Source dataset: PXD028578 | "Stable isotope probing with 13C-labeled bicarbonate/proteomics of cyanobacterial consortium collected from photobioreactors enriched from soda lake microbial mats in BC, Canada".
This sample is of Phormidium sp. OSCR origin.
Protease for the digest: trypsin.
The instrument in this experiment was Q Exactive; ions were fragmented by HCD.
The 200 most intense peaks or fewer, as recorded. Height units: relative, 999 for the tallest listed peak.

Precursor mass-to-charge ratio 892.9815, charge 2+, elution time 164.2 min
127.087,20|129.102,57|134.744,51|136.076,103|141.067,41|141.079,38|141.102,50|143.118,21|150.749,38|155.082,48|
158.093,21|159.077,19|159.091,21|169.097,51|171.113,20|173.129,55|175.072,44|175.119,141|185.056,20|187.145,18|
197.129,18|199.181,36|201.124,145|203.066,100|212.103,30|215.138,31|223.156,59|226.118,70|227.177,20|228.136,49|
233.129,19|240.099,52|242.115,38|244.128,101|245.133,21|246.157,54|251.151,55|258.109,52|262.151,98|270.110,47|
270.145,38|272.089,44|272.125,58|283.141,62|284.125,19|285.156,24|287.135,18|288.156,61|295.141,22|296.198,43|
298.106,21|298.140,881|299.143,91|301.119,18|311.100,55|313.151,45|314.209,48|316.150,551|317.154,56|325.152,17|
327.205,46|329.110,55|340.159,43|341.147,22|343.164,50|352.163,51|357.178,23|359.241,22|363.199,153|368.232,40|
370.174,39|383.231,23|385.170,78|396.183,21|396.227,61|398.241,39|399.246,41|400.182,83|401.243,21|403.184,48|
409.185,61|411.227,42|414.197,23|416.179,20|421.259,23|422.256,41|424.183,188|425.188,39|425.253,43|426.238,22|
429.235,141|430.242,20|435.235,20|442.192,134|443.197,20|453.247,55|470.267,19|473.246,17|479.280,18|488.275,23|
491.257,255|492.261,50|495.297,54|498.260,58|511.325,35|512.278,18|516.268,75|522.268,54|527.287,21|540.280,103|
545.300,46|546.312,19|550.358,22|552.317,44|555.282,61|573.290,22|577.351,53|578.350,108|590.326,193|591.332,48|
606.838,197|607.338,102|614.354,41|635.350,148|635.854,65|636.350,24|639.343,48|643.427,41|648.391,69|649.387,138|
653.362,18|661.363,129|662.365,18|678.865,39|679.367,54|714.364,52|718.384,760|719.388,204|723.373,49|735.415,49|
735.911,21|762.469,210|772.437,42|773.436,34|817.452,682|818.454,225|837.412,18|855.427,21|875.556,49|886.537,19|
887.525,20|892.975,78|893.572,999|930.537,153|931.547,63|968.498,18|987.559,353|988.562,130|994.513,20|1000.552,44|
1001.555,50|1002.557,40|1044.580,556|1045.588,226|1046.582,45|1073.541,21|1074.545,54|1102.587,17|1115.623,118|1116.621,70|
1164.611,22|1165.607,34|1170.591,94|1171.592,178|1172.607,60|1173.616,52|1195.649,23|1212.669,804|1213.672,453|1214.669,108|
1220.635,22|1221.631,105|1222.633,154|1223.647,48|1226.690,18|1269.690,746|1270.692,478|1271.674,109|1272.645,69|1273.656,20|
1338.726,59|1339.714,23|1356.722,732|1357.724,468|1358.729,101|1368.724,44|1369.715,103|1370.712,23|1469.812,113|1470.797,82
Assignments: [(298.140, "b3-H2O"), (1212.669, "y13"), (718.384, "y7"), (1269.690, "y14"), (1356.722, "y15"), (817.452, "y8"), (1044.580, "y11"), (316.150, "b3"), (1270.692, "y14 isotope"), (1357.724, "y15 isotope"), (1213.672, "y13 isotope"), (987.559, "y10"), (491.257, "y4"), (1045.588, "y11 isotope"), (818.454, "y8 isotope"), (719.388, "y7 isotope"), (606.838, "y13++"), (590.326, "y5"), (363.199, "y3"), (930.537, "y9"), (635.350, "y14++"), (201.124, "internal-SI"), (175.119, "y1"), (429.235, "b4"), (988.562, "y10 isotope"), (661.363, "y6"), (1115.623, "y12"), (1469.812, "y16"), (1214.669, "y13 2nd isotope"), (607.338, "y13++ isotope"), (1358.729, "y15 2nd isotope"), (203.066, "b2"), (262.151, "y2"), (299.143, "b3-H2O isotope"), (892.975, "parent++"), (516.268, "b5"), (1116.621, "y12 isotope"), (226.118, "internal-GPA"), (635.854, "y14++ isotope"), (931.547, "y9 isotope"), (283.141, "internal-GPAG"), (555.282, "b6-H2O"), (288.156, "a3"), (396.227, "internal-PAGGI"), (498.260, "b5-H2O"), (317.154, "b3 isotope"), (173.129, "internal-SI-CO"), (679.367, "y15++ isotope"), (169.097, "internal-PA"), (492.261, "y4 isotope"), (141.102, "internal-PA-CO"), (723.373, "b8-H2O"), (228.136, "internal-VQ"), (155.082, "internal-GP"), (591.332, "y5 isotope"), (314.209, "internal-SIL"), (327.205, "internal-GGIV"), (313.151, "internal-SGPA"), (1046.582, "y11 2nd isotope"), (175.072, "a2"), (296.198, "internal-SIL-H2O"), (411.227, "b4-H2O"), (678.865, "y15++"), (242.115, "internal-SGP"), (199.181, "internal-IL-CO"), (636.350, "y14++ 2nd isotope"), (573.290, "b6"), (158.093, "y1-NH3"), (143.118, "internal-GI-CO"), (855.427, "b10"), (127.087, "internal-GP-CO"), (430.242, "b4 isotope"), (227.177, "internal-IL"), (171.113, "internal-GI"), (185.056, "b2-H2O"), (968.498, "b11"), (662.365, "y6 isotope"), (837.412, "b10-H2O"), (473.246, "y4-H2O")]
Candidate: DSILSGPAGGIVGAVQTSR, confident
PTMs: none; Formula: C75H129N23O27; Precursor error: +3.1 ppm; Explained intensity: 65%; Bond coverage: 17 of 18; Residues the ladder does not order: D1-S2